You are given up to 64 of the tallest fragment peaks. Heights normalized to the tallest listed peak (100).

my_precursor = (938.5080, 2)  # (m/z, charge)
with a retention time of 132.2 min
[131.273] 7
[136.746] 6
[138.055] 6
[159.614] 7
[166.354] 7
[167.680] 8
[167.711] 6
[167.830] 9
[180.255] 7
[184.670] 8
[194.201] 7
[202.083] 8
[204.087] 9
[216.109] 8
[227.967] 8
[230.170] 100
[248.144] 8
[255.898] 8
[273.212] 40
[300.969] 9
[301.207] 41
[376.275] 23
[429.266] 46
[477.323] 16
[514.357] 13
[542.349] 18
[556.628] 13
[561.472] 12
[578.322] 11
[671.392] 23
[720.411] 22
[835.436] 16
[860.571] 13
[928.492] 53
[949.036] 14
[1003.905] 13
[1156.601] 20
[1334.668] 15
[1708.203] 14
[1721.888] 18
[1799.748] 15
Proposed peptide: (tmt)-AQLEEQLDNETK(tmt)
Estimated probability: 0.99
Other possibilities: none close
Modifications: a TMT 6/10/11-plex tag on the N-terminus and a TMT 6/10/11-plex tag on K12; Calculated mass: 1874.9991 Da; Intensity explained: 63%; Bond coverage: 9 of 11; Protein match: Myosin-9 (MYH9, P35579); Species: Homo sapiens; Neutral mass: 1875.001 Da; Order taken from the database: E5-Q6, N9-E10
Marked peaks:
230.170 → tag ion
273.212 → a1
301.207 → b1
376.275 → y1
429.266 → b2
477.323 → y2
514.357 → a3
542.349 → b3
671.392 → b4
720.411 → y4
835.436 → y5
928.492 → b6
1156.601 → b8
1334.668 → y9

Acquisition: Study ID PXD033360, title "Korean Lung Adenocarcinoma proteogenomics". This sample is of Homo sapiens origin. The digesting enzyme was trypsin. Precursors were fragmented using HCD; instrument: Q Exactive.